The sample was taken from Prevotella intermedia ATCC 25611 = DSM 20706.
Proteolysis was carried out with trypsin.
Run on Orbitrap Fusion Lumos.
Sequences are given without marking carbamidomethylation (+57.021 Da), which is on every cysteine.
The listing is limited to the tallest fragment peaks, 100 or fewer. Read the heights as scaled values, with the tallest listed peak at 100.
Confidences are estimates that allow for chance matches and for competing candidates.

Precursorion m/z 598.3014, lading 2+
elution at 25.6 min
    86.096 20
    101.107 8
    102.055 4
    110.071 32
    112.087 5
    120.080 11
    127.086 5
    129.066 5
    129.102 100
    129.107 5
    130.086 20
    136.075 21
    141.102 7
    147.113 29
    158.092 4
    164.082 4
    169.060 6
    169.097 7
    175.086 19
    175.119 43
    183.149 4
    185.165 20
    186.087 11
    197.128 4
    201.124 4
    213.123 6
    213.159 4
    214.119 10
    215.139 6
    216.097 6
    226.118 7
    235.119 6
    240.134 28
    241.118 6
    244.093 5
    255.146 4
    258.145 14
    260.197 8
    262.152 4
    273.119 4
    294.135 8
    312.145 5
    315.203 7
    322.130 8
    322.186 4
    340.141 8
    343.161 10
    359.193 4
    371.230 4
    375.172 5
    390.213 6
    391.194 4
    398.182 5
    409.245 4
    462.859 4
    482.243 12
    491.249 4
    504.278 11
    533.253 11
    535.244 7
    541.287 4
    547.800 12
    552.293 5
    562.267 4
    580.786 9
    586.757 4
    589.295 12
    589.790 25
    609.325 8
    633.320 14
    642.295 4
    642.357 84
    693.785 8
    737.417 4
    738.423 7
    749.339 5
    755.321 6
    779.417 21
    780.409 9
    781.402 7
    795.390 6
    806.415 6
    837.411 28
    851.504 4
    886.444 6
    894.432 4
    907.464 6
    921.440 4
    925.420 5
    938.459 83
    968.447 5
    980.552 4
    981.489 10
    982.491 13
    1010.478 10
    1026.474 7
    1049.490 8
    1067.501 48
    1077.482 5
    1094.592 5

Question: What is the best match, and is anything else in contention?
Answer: KETGFEITDR, confident

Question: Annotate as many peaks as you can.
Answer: 86.096 is immonium L/I, 101.107 is a(1)+, 102.055 is immonium E, 112.087 is immonium R-NH3, 120.080 is immonium F, 158.092 is y(1)-NH3+, 175.119 is y(1)+, 240.134 is b(2)-H2O+, 241.118 is b(2)-NH3+, 258.145 is b(2)+, 273.119 is y(2)-NH3+, 359.193 is b(3)+, 391.194 is y(3)+, 491.249 is internal-FEIT, 504.278 is y(4)+, 589.295 is prec-H2O++, 589.790 is prec-NH3++, 633.320 is y(5)+, 837.411 is y(7)+, 921.440 is y(8)-NH3+, 938.459 is y(8)+, 1049.490 is y(9)-H2O+, 1067.501 is y(9)+

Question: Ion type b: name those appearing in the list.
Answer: b2 and b3.